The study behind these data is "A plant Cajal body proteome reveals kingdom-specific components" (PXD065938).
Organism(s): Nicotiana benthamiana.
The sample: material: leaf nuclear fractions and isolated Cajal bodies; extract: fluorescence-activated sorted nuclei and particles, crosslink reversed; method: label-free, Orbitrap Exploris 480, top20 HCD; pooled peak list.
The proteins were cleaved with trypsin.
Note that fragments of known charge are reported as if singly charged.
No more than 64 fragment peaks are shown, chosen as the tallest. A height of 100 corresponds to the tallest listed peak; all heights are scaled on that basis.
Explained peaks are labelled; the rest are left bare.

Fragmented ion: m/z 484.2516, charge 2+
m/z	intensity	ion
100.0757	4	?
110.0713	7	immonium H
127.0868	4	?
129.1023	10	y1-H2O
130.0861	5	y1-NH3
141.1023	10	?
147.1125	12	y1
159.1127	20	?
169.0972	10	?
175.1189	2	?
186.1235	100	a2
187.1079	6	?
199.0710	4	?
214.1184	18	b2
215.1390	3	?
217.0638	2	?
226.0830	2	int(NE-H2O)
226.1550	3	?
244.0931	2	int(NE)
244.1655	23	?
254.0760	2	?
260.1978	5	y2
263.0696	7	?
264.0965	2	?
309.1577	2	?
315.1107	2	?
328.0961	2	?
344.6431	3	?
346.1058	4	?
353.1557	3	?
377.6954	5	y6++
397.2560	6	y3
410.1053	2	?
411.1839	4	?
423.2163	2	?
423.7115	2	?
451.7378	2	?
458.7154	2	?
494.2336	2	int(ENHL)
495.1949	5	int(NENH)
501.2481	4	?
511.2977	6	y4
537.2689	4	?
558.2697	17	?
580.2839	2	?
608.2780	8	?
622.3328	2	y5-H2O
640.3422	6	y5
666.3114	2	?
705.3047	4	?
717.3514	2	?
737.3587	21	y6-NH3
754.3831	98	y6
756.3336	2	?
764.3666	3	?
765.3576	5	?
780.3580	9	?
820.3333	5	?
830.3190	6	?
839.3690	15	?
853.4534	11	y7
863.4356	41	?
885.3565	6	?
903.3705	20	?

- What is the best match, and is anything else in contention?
    NVNENHLK	0.99

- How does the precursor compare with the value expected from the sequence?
  +0.4 ppm, based on a calculated m/z of 484.2514.

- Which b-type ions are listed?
  b2.